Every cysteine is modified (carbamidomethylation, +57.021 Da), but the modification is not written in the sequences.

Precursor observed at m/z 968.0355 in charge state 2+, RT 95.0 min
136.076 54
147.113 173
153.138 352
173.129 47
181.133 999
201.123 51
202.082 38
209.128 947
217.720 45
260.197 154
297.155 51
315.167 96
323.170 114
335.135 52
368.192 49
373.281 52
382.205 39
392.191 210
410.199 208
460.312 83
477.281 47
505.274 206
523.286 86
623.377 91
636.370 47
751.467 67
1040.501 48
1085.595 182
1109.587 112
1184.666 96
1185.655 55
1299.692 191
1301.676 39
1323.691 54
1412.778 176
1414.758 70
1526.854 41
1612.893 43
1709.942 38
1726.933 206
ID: no confident match

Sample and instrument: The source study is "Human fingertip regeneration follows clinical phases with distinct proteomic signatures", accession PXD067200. Source organism: Homo sapiens. Human fingertip amputations were treated with a silicone finger cap with a reservoir from which wound fluid was collected at regular intervals during regeneration. Wound fluid proteomes were profiled by gel-based LC-MS/MS to characterize four clinically defined regeneration phases (coagulation, hypergranulation, proliferation, epithelialization). Each wound fluid sample was separated on a gel and cut into several regions that were measured separately. The sample: material: wound fluid; clinical group: fingertip amputation wound; treatment: silicone finger cap. Digestion protease: trypsin. The mass spectrometer used for acquisition was Q Exactive HF.